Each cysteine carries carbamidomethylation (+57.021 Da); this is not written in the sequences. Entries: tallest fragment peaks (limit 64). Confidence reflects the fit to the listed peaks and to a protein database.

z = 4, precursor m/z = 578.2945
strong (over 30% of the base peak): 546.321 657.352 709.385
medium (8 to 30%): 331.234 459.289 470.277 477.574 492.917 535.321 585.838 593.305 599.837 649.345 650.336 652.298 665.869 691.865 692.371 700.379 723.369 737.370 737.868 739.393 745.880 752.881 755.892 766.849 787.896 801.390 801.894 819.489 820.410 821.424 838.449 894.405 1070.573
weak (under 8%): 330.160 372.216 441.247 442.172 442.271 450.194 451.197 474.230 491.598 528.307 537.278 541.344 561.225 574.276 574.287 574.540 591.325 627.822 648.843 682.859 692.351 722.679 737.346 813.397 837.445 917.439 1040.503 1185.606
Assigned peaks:
331.234 y3 +ALK
459.289 y4 +Q
546.321 y5 +S
709.385 y6 +Y
837.445 y7 +Q
470.277 b4
819.489 b7 +VIH
535.321 b9(2+) +HL
599.837 b10(2+) +E
657.352 b11(2+) +D
737.370 b12(2+) +C
801.390 b13(2+) +Q
442.271 y4-NH3
528.307 y5-H2O
692.351 y6-NH3
820.410 y7-NH3
737.346 y12-H2O(2+)
591.325 b10-NH3(2+)
648.843 b11-NH3(2+)
917.439 b15-H2O(2+)
441.247 internal PLMV
450.194 internal YSQA
737.868 b12(2+) isotope
ID: KPLMVIHHLEDCQYSQALK
Certainty: almost certain
Modified residues: only the fixed ones
Chemical formula: C102H164N28O29S2
Intensity explained: 52%
Backbone bonds with an ion: 10 of 18
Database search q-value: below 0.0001
Taxon: Homo sapiens
Precursor neutral mass: 2309.149 Da

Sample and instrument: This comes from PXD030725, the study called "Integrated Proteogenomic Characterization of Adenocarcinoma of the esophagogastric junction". Organism of origin: Homo sapiens. The sample: material: esophagogastric junction tissue. The proteins were cleaved with trypsin. The experiment used autoflex as its mass spectrometer.